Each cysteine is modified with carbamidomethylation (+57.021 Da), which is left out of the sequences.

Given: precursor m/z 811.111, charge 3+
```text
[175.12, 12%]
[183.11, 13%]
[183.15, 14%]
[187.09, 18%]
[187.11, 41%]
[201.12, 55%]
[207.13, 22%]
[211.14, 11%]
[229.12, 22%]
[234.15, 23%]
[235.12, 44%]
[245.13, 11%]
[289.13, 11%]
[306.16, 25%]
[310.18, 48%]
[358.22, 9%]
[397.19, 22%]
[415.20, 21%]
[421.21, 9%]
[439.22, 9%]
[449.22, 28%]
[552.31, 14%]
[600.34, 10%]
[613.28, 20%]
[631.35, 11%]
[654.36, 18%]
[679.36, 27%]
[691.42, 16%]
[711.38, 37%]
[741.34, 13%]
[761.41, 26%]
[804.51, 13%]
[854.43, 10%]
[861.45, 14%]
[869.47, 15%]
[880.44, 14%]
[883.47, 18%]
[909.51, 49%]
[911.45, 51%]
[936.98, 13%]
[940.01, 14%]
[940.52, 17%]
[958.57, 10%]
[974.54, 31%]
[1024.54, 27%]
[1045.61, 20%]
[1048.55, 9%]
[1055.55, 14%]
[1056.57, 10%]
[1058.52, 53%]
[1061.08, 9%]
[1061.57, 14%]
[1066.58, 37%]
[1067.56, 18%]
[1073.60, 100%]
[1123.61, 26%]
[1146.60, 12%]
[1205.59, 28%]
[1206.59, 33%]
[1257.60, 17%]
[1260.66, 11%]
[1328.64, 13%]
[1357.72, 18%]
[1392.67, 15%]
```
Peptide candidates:
  SVLPPLAQLALASDGETHEELLK 0.90
Mods: none | Calculated mass: 2430.3006 Da | Explained intensity: 12% | Bonds covered: 6 of 22 | Specificity: one end was not made by the enzyme | Residues whose order the peaks leave open: S1-V2, P4-L11, S13-D14, G15-E16, T17-K23
Peak labels: b(2) at 187.11 | y(20)+++ at 711.38 | y(7) at 869.47 | y(9) at 1055.55 | y(20)++ at 1066.58 | y(11) at 1257.60 | y(12) at 1328.64

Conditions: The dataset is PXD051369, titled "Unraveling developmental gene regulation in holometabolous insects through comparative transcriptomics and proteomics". Sample origin: Bombyx mori. Sample details: material: whole animal; time: pupa, day 3 post-pupation; stage: pupa. The protease used was trypsin. Instrument: Orbitrap Exploris 480; fragmentation: HCD.